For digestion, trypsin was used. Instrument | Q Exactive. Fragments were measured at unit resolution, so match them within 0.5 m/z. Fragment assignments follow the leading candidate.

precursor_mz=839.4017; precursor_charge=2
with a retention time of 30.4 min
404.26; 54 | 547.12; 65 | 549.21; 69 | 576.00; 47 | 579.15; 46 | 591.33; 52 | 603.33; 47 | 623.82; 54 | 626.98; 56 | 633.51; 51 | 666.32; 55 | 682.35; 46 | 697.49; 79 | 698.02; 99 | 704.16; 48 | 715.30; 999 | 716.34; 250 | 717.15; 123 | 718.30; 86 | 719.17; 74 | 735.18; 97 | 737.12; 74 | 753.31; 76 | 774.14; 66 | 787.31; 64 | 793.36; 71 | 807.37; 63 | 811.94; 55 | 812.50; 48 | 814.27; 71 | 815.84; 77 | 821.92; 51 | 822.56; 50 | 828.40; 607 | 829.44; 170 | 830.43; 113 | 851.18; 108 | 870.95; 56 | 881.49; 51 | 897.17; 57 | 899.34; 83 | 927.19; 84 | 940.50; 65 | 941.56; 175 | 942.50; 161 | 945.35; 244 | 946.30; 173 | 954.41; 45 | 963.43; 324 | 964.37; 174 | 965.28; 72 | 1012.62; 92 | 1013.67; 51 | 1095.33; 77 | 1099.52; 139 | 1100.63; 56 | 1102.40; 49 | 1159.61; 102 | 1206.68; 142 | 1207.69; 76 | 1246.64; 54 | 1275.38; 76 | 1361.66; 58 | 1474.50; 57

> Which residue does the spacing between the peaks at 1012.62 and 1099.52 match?
For a gap of 86.90, the match is serine (S), with residue mass 87.03.

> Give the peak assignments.
* 404.26 = y4
* 715.30 = y7
* 828.40 = y8
* 941.56 = y9
* 1012.62 = y10
* 1099.52 = y11
* 623.82 = y12^2
* 579.15 = b6
* 666.32 = b7
* 737.12 = b8
* 963.43 = b10
* 1159.61 = b12
* 1474.50 = b15
* 697.49 = y7-18
* 945.35 = b10-18
* 716.34 = y7 M+1
* 829.44 = y8 M+1
* 946.30 = b10-18 M+1
* 964.37 = b10 M+1
* 1013.67 = y10 M+1
* 1100.63 = y11 M+1

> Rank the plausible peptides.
{"GDSGDM[Oxidation]SAILPVDSLGK": "99%"}

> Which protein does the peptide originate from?
PRIT domain-containing protein (A0AAU7BBB6), residues 2087 to 2103.

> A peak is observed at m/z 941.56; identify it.
Peak at m/z 941.56, assigned y9: the last 9 residues (ILPVDSLGK), charge 1+.